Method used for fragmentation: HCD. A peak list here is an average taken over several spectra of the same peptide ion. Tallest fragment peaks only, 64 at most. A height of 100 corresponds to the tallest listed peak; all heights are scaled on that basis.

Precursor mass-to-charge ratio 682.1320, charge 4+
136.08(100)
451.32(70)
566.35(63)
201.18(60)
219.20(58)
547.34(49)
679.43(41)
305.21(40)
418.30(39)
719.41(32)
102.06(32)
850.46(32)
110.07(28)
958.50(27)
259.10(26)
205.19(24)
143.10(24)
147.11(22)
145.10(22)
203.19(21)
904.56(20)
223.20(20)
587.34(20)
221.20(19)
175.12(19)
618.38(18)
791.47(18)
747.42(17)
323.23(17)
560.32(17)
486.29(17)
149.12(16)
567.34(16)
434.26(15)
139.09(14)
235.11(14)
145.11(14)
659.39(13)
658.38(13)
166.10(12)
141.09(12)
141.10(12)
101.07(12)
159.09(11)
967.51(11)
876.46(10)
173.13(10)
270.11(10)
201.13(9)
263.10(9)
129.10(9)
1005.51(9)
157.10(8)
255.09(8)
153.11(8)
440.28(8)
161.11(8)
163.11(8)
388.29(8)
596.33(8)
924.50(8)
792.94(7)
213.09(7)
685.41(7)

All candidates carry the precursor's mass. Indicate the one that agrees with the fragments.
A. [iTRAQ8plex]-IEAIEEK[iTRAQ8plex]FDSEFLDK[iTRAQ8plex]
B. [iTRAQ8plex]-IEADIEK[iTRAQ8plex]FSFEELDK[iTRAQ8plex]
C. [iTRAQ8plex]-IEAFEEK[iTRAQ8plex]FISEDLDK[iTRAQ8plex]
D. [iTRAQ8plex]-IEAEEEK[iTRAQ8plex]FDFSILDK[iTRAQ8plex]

Option D. b and y ions matched in the spectrum: 6 for A, 6 for B, 6 for C and 14 for D.

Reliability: secure
Peak assignments:
102.06 Imm-E
305.21 whole tag
418.30 b1
440.28 y5^2+
451.32 y1
547.34 b2
566.35 y2
618.38 b3
679.43 y3
719.41 b7^2+
747.42 b4
792.94 b8^2+
850.46 b9^2+
876.46 b5
958.50 b11-18^2+
967.51 b11^2+
1005.51 b6